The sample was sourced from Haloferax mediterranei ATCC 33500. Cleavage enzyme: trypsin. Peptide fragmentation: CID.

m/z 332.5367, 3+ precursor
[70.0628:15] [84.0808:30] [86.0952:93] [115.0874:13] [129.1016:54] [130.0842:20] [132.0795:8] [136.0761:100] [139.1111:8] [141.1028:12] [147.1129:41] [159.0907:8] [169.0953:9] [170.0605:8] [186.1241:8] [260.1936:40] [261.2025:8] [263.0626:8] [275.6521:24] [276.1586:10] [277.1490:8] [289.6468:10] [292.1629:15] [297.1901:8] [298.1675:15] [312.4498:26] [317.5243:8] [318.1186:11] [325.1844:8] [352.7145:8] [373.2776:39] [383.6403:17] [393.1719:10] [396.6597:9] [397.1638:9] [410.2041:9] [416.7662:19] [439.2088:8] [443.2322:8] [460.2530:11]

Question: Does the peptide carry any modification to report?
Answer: Nope.

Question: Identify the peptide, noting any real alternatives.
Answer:
1) YKPAYLLK 0.99

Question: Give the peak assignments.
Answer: imm. P = 70.0628; imm. K-NH3 = 84.0808; imm. L/I = 86.0952; y1-H2O = 129.1016; y1-NH3 = 130.0842; imm. Y = 136.0761; int PA-CO = 141.1028; y1 = 147.1129; int PA = 169.0953; y2 = 260.1936; b2 = 292.1629; int KPA = 297.1901; y6++ = 352.7145; y3 = 373.2776; y7++ = 416.7662; b4-NH3 = 443.2322; b4 = 460.2530

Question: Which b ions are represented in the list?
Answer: b2 and b4.

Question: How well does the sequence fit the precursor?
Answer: m/z (calc) = 332.5357; error = +3.1 ppm.

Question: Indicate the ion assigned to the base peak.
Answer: That peak, m/z 136.0761, is imm. Y: the immonium ion of tyrosine.

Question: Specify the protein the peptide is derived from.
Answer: 3-hydroxyacyl-CoA dehydrogenase (hbd1, I3R4Q6), residues 259 to 266.